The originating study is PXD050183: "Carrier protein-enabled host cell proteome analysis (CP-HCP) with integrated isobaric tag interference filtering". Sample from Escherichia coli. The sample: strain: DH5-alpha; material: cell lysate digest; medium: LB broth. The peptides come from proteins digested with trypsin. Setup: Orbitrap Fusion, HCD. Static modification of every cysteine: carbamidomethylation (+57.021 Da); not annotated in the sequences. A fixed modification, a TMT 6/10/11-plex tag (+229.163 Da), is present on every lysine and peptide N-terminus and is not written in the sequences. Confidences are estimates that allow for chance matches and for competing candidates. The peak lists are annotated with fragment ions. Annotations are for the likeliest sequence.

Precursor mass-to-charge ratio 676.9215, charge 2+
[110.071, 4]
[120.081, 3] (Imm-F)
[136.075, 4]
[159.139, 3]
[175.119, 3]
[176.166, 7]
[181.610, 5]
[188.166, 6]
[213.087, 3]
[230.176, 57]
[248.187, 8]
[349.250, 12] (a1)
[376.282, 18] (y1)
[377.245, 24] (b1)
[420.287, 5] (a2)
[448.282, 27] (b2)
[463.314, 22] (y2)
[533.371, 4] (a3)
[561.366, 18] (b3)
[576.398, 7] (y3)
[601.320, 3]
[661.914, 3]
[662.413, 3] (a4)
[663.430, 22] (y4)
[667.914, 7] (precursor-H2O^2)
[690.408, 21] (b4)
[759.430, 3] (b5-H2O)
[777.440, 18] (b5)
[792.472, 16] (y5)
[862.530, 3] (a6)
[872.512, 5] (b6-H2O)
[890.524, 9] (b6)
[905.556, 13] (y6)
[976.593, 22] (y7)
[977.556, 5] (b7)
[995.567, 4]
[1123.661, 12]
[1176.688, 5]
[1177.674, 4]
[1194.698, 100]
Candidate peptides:
1. FALESISK	near certain, 99%
Modified residues: only the fixed ones; Mass error: +12.4 ppm; Backbone bonds with an ion: 7 of 7; Species: Escherichia coli